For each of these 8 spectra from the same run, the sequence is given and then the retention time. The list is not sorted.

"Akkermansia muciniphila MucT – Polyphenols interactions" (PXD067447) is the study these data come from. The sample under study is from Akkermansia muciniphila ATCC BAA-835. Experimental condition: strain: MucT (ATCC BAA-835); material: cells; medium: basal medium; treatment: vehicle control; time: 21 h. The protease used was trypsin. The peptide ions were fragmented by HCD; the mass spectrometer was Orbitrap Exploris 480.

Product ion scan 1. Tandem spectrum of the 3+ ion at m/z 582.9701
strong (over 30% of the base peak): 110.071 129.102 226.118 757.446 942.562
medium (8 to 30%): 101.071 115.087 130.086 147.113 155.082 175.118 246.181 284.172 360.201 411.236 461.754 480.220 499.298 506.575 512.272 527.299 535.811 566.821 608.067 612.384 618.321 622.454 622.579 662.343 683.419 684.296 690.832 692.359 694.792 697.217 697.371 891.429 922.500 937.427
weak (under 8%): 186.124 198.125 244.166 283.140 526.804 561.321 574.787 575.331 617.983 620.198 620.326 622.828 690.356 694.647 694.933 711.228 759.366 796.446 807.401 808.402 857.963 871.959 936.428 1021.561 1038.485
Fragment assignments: 101.071 -> Q immonium | 110.071 -> H immonium | 129.102 -> y1-H2O | 130.086 -> y1-NH3 | 147.113 -> y1 | 186.124 -> b3²⁺ | 198.125 -> y3-NH3²⁺ | 284.172 -> y2 | 461.754 -> b8-H2O²⁺ | 499.298 -> b4 | 612.384 -> b5 | 683.419 -> b6 | 936.428 -> y7
Sequence: RTLQLAQECYEKHK [very high, 99%]
Retention time: 14.2 min

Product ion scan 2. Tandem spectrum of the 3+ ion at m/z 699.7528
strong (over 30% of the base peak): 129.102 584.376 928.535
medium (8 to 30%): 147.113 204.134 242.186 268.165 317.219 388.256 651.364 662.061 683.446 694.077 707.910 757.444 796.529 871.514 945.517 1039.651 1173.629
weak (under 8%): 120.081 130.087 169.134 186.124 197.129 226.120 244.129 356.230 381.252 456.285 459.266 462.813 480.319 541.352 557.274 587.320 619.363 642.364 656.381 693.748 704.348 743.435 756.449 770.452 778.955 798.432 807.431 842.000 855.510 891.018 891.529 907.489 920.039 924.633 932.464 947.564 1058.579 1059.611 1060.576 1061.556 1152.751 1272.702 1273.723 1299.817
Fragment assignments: 120.081 -> F immonium | 129.102 -> y1-H2O | 130.087 -> y1-NH3 | 147.113 -> y1 | 169.134 -> internal VP-CO | 186.124 -> y2-H2O | 197.129 -> internal VP | 204.134 -> y2 | 242.186 -> b2 | 244.129 -> internal KD | 268.165 -> internal PVA | 317.219 -> y3 | 356.230 -> b3 | 381.252 -> internal PVAL | 388.256 -> y4 | 456.285 -> internal DKLV | 462.813 -> y9²⁺ | 541.352 -> b5 | 584.376 -> y6 | 587.320 -> b11²⁺ | 619.363 -> y18³⁺ | 642.364 -> b12-H2O²⁺ | 651.364 -> b12²⁺ | 656.381 -> b6 | 662.061 -> y19³⁺ | 683.446 -> y7 | 693.748 -> parent-H2O³⁺ | 694.077 -> parent-NH3³⁺ | 707.910 -> b13²⁺ | 757.444 -> b14²⁺ | 770.452 -> y15-NH3²⁺ | 778.955 -> y15²⁺ | 796.529 -> y8 | 855.510 -> b16²⁺ | 871.514 -> y17²⁺ | 891.018 -> b17²⁺ | 924.633 -> y9 | 928.535 -> y18²⁺ | 945.517 -> b9 | 947.564 -> b18²⁺ | 1039.651 -> y10 | 1152.751 -> y11 | 1173.629 -> b11 | 1299.817 -> y12
Sequence: LKNGKDAAFLDKLVPVALGK [very high, 99%]
Retention time: 31.0 min

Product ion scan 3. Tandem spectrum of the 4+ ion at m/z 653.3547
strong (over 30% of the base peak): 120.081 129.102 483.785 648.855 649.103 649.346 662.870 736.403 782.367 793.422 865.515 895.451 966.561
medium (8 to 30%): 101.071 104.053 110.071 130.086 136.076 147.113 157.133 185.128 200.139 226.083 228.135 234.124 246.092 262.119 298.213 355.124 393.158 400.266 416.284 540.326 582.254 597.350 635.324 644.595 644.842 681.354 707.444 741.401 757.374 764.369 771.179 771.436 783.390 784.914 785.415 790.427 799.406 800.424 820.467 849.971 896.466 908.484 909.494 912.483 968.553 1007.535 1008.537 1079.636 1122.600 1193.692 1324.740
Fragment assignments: 101.071 -> a1 | 104.053 -> M immonium | 120.081 -> F immonium | 129.102 -> y1-H2O | 130.086 -> y1-NH3 | 136.076 -> Y immonium | 147.113 -> y1 | 157.133 -> internal AL-CO | 185.128 -> internal AL | 200.139 -> internal KA | 226.083 -> b2-NH3 | 228.135 -> internal IN | 234.124 -> internal NF-CO | 246.092 -> internal MN | 262.119 -> internal NF | 298.213 -> internal ALI | 355.124 -> b3-NH3 | 393.158 -> internal NFM | 416.284 -> y4 | 483.785 -> y9²⁺ | 540.326 -> y10²⁺ | 582.254 -> b5-H2O | 597.350 -> y11²⁺ | 635.324 -> b11-NH3²⁺ | 648.855 -> parent-H2O⁴⁺ | 649.103 -> parent-NH3⁴⁺ | 662.870 -> y12²⁺ | 707.444 -> y6 | 736.403 -> y13²⁺ | 757.374 -> b13-H2O²⁺ | 782.367 -> b7-NH3 | 784.914 -> y14-NH3²⁺ | 785.415 -> y14-NH3²⁺ 13C | 793.422 -> y14²⁺ | 799.406 -> b7 | 849.971 -> y15²⁺ | 865.515 -> y8 | 895.451 -> b8-NH3 | 912.483 -> b8 | 966.561 -> y9 | 1008.537 -> b9-NH3 | 1079.636 -> y10 | 1122.600 -> b10-NH3 | 1193.692 -> y11 | 1324.740 -> y12
Sequence: QNELDKALINFMNITGTYKGLVK [very high, 99%]
Retention time: 49.0 min

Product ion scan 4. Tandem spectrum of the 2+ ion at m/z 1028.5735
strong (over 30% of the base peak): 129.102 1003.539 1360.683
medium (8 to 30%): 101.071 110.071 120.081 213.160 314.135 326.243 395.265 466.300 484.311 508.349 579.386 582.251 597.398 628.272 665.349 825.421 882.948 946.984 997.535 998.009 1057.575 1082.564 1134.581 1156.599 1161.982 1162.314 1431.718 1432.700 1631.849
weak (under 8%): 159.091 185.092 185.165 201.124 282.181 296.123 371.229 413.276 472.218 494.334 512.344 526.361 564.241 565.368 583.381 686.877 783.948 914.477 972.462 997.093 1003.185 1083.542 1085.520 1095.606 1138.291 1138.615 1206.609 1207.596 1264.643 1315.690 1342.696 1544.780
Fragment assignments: 120.081 -> F immonium | 129.102 -> y1-H2O | 185.165 -> a2 | 213.160 -> b2 | 282.181 -> internal LAP | 326.243 -> b3 | 371.229 -> y3-H2O | 413.276 -> internal LLVS | 494.334 -> b5-H2O | 512.344 -> b5 | 665.349 -> y5 | 1003.539 -> y9 | 1134.581 -> y10 | 1360.683 -> y12 | 1431.718 -> y13
Sequence: VLLVSLAPEMPGAIEFIEK [high, 95%]
Retention time: 50.6 min

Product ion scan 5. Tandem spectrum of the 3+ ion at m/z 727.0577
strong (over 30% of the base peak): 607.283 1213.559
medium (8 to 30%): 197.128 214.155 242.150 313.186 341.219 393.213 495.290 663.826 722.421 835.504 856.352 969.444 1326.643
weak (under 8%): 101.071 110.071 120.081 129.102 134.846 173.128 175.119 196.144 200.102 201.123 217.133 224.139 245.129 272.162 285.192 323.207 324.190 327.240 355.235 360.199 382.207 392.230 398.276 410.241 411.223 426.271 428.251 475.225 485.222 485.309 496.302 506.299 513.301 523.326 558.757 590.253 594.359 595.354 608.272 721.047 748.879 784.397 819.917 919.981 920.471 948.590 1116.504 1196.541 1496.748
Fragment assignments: 101.071 -> a1 | 110.071 -> H immonium | 120.081 -> F immonium | 173.128 -> internal SI-CO | 175.119 -> y1 | 200.102 -> internal AAG | 201.123 -> internal SI | 214.155 -> a2 | 217.133 -> internal PF-CO | 224.139 -> b2-H2O | 242.150 -> b2 | 245.129 -> internal PF | 272.162 -> internal SIA | 313.186 -> internal IAAG | 323.207 -> b3-H2O | 324.190 -> b3-NH3 | 341.219 -> b3 | 355.235 -> internal AGLI | 360.199 -> y3 | 410.241 -> b4-H2O | 411.223 -> b4-NH3 | 428.251 -> b4 | 475.225 -> y4 | 485.222 -> y8²⁺ | 523.326 -> b5-H2O | 558.757 -> y9²⁺ | 590.253 -> y5 | 594.359 -> b6-H2O | 607.283 -> y10²⁺ | 663.826 -> y11²⁺ | 721.047 -> parent-H2O³⁺ | 722.421 -> b8-H2O | 748.879 -> y13²⁺ | 784.397 -> y14²⁺ | 819.917 -> y15²⁺ | 835.504 -> b9-H2O | 856.352 -> y7 | 919.981 -> y17²⁺ | 948.590 -> b10-H2O | 969.444 -> y8 | 1116.504 -> y9 | 1196.541 -> y10-NH3 | 1213.559 -> y10 | 1326.643 -> y11 | 1496.748 -> y13
Sequence: QLVSIAAGLIPFLEHDDANR [very high, 99%]
Retention time: 47.9 min

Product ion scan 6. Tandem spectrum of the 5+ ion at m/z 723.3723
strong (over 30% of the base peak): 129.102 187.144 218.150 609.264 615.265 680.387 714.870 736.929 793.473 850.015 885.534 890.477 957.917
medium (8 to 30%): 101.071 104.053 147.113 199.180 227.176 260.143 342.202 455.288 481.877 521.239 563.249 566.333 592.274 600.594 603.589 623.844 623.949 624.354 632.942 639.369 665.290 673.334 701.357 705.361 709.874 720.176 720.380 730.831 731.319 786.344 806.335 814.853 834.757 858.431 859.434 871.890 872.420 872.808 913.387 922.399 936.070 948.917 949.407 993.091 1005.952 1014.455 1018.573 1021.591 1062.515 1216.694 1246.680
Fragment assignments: 101.071 -> Q immonium | 104.053 -> M immonium | 129.102 -> y1-H2O | 147.113 -> y1 | 199.180 -> internal LI-CO | 218.150 -> y2 | 227.176 -> internal LI | 260.143 -> b2 | 342.202 -> internal LID | 455.288 -> internal ILID | 481.877 -> b14³⁺ | 521.239 -> y5 | 563.249 -> b5 | 566.333 -> y11²⁺ | 592.274 -> y6 | 615.265 -> b18³⁺ | 623.844 -> y12²⁺ | 665.290 -> b13²⁺ | 680.387 -> y13²⁺ | 705.361 -> y7 | 736.929 -> y14²⁺ | 786.344 -> b15²⁺ | 793.473 -> y15²⁺ | 806.335 -> b16-NH3²⁺ | 814.853 -> b16²⁺ | 850.015 -> y16²⁺ | 885.534 -> y17²⁺ | 890.477 -> y9 | 913.387 -> b18-H2O²⁺ | 922.399 -> b18²⁺ | 948.917 -> b19-H2O²⁺ | 949.407 -> b19-NH3²⁺ | 957.917 -> b19²⁺ | 1005.952 -> b20-NH3²⁺ | 1014.455 -> b20²⁺ | 1018.573 -> y10 | 1021.591 -> y20²⁺ | 1246.680 -> y12
Sequence: MKDTSPSADHSTANQGNTALILIDLKGKLAGMDAK [very high, 99%]
Retention time: 33.7 min

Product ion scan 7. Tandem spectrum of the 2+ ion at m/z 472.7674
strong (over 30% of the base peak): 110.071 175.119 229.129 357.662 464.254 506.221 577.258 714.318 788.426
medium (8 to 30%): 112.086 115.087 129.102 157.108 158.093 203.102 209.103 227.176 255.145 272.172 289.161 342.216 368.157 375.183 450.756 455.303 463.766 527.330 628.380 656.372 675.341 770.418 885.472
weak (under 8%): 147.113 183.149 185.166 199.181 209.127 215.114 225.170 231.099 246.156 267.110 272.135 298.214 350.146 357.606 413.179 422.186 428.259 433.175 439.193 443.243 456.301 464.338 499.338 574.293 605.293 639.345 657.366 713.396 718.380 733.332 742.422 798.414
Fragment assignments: 112.086 -> R-NH3 immonium | 157.108 -> y1-H2O | 158.093 -> y1-NH3 | 175.119 -> y1 | 215.114 -> y2-NH3 | 272.135 -> y3-NH3 | 289.161 -> y3 | 428.259 -> b4 | 463.766 -> parent-H2O²⁺ | 464.254 -> parent-NH3²⁺ | 499.338 -> a5 | 527.330 -> b5 | 574.293 -> y6 | 628.380 -> a6 | 639.345 -> b6-NH3 | 656.372 -> b6 | 675.341 -> y7 | 713.396 -> b7 | 742.422 -> a8 | 770.418 -> b8 | 788.426 -> y8
Sequence: RITGVEGGR [very high, 99%]
Another precursor seems to contribute: TEHAMCPR, charge 2, m/z 472.71; its peaks: 231.099 -> b2 | 272.172 -> y2 | 368.157 -> b3 | 375.183 -> y3 | 439.193 -> b4 | 506.221 -> y4 | 577.258 -> y5 | 714.318 -> y6
Retention time: 8.2 min

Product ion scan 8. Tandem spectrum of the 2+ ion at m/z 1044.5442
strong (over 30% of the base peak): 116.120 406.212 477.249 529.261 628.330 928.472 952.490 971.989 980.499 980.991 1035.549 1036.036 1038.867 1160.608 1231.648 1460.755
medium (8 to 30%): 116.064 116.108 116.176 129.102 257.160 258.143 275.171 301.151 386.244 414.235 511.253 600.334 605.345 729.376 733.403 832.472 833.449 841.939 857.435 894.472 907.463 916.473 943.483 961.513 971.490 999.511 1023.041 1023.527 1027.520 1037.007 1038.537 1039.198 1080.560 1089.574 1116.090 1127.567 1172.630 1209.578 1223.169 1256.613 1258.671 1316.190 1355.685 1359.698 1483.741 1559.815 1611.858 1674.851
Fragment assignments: 129.102 -> y1-H2O | 257.160 -> y2-H2O | 258.143 -> y2-NH3 | 275.171 -> y2 | 301.151 -> b3 | 406.212 -> y3 | 414.235 -> b4 | 477.249 -> y4 | 511.253 -> b5-H2O | 529.261 -> b5 | 600.334 -> a6 | 605.345 -> y5 | 628.330 -> b6 | 729.376 -> b7 | 733.403 -> y6 | 832.472 -> y7 | 841.939 -> b16²⁺ | 857.435 -> b8 | 894.472 -> y16²⁺ | 907.463 -> b17²⁺ | 928.472 -> b9 | 961.513 -> y8 | 971.490 -> b18²⁺ | 971.989 -> y18-NH3²⁺ | 980.499 -> y18²⁺ | 999.511 -> b10 | 1036.036 -> parent-NH3²⁺ | 1089.574 -> y9 | 1127.567 -> b11 | 1160.608 -> y10 | 1231.648 -> y11 | 1256.613 -> b12 | 1355.685 -> b13 | 1359.698 -> y12 | 1460.755 -> y13 | 1483.741 -> b14 | 1559.815 -> y14 | 1674.851 -> y15
Sequence: KGDIDVTQAAQEVQKAMQK [very high, 99%]
Retention time: 29.9 min